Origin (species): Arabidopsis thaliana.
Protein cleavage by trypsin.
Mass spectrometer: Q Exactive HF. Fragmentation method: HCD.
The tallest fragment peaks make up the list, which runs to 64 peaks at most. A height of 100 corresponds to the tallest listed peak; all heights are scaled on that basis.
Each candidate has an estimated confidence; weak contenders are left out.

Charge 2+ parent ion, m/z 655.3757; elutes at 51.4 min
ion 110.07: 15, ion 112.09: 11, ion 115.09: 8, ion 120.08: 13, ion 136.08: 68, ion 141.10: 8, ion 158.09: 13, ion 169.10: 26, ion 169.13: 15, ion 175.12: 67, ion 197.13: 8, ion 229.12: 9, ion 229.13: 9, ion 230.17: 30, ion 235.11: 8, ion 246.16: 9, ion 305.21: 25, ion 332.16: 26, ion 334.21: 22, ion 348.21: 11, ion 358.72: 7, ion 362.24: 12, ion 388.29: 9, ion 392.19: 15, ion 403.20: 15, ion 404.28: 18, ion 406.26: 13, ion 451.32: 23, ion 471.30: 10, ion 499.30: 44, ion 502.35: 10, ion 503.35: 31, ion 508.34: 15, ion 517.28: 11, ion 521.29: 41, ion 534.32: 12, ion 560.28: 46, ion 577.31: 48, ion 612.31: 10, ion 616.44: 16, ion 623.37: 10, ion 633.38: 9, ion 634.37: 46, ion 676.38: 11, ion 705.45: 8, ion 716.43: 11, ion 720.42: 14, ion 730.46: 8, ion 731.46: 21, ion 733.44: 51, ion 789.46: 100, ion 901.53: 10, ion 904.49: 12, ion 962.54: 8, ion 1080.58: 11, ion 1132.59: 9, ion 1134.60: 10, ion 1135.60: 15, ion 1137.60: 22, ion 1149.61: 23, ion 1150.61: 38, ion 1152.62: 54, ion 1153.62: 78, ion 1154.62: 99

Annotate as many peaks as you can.
y1 175.12, y2 246.16, y5 577.31, y6 676.38, y7 789.46, y8 904.49, b1 406.26, b2 521.29, b3 634.37, b4 733.44, b6 901.53, y1-NH3 158.09, y2-NH3 229.13, y3-NH3 392.19, y5-NH3 560.28, a4 705.45, int(PAY) 332.16, int(PAYA) 403.20, immonium R-NH3 112.09, immonium Y 136.08, intact tag 305.21

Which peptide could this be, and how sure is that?
#1 [TMTpro]-TDLVPAYAR | 99%

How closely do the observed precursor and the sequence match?
Theoretical m/z 655.3754; mass error +0.5 ppm.

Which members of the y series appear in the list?
y1, y2, y5, y6, y7 and y8.

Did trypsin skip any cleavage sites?
No site was missed.